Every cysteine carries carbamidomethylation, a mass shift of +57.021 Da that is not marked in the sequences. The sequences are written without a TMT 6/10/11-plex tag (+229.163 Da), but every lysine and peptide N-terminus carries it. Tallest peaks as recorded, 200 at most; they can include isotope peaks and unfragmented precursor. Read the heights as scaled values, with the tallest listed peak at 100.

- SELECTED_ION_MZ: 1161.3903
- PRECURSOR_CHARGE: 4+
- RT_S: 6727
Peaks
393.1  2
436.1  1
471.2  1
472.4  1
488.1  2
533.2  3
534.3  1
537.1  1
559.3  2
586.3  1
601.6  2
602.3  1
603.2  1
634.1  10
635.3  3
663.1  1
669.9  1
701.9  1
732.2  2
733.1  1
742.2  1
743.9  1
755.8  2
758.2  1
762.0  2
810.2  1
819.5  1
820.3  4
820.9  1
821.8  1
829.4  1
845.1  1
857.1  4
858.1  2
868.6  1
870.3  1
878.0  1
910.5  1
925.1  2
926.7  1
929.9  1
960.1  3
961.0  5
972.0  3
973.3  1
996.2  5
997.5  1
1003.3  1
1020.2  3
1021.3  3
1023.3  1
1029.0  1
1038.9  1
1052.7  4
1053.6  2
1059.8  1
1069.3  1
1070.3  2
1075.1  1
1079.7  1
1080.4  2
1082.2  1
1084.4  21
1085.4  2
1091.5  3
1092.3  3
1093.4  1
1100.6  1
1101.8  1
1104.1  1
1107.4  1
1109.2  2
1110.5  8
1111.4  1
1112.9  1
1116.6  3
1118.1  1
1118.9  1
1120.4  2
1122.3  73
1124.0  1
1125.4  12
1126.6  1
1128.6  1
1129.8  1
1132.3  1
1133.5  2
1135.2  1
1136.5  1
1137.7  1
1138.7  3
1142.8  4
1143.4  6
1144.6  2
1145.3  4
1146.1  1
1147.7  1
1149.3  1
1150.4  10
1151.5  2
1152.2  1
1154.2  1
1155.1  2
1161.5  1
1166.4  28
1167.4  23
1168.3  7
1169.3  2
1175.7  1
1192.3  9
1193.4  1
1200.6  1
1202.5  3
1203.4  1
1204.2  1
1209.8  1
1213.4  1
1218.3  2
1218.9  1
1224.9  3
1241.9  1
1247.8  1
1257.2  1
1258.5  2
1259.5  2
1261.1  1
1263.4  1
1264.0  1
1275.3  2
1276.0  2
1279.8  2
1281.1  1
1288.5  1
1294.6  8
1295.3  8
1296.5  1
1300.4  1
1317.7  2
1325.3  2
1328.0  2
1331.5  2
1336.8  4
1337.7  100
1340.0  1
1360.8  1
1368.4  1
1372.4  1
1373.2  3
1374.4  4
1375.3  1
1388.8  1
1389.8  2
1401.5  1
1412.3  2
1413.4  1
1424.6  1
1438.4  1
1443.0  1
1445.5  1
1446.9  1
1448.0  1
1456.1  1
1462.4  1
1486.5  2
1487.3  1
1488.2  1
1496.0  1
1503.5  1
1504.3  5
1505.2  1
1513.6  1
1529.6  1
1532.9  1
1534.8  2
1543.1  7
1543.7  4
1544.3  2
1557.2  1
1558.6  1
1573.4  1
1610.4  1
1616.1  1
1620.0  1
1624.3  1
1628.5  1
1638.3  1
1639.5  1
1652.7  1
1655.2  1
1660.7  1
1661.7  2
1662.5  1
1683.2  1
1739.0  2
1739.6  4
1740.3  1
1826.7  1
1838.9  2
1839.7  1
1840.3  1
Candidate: YPLEIKPPNQPLAAIDSENVENDKLPPPLQPQVYAG
Assignment confidence: firm, 99%
Could also be: n/a
Modifications: only the fixed ones
Elemental formula: C204[13C]12H340N47[15N]3O62
Monoisotopic mass: 4641.5303 Da
Precursor mass error: +0.4 ppm
Bonds covered: 9 of 35
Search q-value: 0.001
From protein: Rab5 GDP/GTP exchange factor (Rabgef1, Q9JM13)
Precursor neutral mass: 4641.532 Da
Peak labels: 634.1 = y6, 1166.4 = y11, 393.1 = b1, 820.3 = b10^2, 996.2 = b14^2, 1110.5 = b16^2, 1218.3 = b18^2, 1122.3 = b24^3, 1192.3 = b26^3, 1167.4 = y11 13C

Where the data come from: Species of origin: Mus musculus. Digestion was done with trypsin. The technique used to fragment the peptides was CID. Fragments were measured at unit resolution, so match them within 0.5 m/z.